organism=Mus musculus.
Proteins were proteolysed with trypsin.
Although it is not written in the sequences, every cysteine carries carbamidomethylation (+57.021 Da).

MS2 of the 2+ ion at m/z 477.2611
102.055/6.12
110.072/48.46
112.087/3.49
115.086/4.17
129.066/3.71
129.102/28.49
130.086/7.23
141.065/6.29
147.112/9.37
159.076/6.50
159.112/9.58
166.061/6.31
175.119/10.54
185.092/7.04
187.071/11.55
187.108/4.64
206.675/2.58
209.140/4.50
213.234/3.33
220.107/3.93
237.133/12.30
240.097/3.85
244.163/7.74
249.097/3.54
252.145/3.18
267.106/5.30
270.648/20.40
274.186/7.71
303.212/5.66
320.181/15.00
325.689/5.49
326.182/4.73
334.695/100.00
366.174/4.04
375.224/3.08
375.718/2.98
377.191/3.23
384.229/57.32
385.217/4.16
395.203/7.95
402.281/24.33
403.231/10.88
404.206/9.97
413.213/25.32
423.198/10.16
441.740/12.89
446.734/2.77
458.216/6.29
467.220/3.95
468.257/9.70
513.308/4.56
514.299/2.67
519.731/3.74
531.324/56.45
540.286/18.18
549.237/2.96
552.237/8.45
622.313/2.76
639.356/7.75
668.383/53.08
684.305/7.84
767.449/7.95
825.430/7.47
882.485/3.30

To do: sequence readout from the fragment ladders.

The neutral mass calculated from the precursor m/z 477.2611 and charge 2+ is 952.508 Da.

y fragments, read from the C-terminus, starting with one water and one proton (19.018):
y1 147.112: +128.094 = K
y2 303.212: +156.100 = R
y3 402.281: +99.069 = V
y4 531.324: +129.043 = E
y5 668.383: +137.059 = H
y6 767.449: +99.066 = V
y7 882.485: +115.036 = D
Interval from the last y ion to the full peptide (MH+): 71.03 = A

Beginning at a proton (1.007), read the b ions from the N-terminus:
b(n) 187.071: +186.064 = maybe W, or A + D, or E + G; order not shown
b(n) 423.198: +236.127 = maybe H + V; order not shown
b(n) 552.237: +129.039 = E
Last b ion to whole peptide (MH+, less water): 383.27 = a gap that this step does not resolve

Matched peptide: ADVHEVRK. Calculated mass: 952.509 Da.

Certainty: 99%
Peak annotations:
102.055 immonium E
110.072 immonium H
112.087 immonium R-NH3
129.102 y1-H2O
130.086 y1-NH3
147.112 y1
159.076 a2
187.071 b2
209.140 VH-CO internal
237.133 VH internal
249.097 HE-H2O internal
267.106 HE internal
303.212 y2
325.689 y5-H2O 2+
326.182 y5-NH3 2+
334.695 y5 2+
366.174 VHE internal
375.224 y6-H2O 2+
375.718 y6-NH3 2+
384.229 y6 2+
385.217 EVR internal
395.203 b7-H2O 2+
402.281 y3
404.206 b7 2+
423.198 b4
441.740 y7 2+
468.257 parent-H2O 2+
513.308 y4-H2O
514.299 y4-NH3
531.324 y4
552.237 b5
668.383 y5
767.449 y6
882.485 y7